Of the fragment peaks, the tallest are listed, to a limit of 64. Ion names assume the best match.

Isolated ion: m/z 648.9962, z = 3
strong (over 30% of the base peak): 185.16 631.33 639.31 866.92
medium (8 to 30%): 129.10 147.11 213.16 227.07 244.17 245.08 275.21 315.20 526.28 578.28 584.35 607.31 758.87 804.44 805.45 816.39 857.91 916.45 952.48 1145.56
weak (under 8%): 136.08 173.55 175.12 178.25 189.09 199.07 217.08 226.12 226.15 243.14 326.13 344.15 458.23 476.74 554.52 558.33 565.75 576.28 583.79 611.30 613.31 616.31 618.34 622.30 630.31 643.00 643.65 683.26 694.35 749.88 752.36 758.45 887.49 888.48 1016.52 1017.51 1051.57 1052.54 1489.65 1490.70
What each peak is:
866.92 y15(2+)
185.16 a2
213.16 b2
816.39 y14(2+)
578.28 y15(3+)
857.91 y15-H2O(2+)
244.17 y2
758.87 y13(2+)
245.08 internal-DE
147.11 y1
315.20 y3
129.10 y1-H2O
916.45 y16(2+)
227.07 internal-DE-H2O
1145.56 y10
887.49 y8
1016.52 y9
226.15 y2-H2O
749.88 b13-NH3(2+)
694.35 y12(2+)
558.33 y5
643.00 precursor-H2O(3+)
611.30 y16(3+)
758.45 y7
217.08 internal-TD
199.07 internal-TD-H2O
189.09 internal-TD-CO
243.14 internal-NK
Putative IDs:
1. LVTDENKEEESIKDAPK [0.99]
PTMs: none
Calculated mass: 1943.9688 Da
Cleavages seen: 13 of 16
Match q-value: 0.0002
Measured neutral mass: 1943.967 Da

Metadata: Sample conditions: organism: Saccharomyces cerevisiae. Proteolytic enzyme: trypsin. The technique used to fragment the peptides was HCD.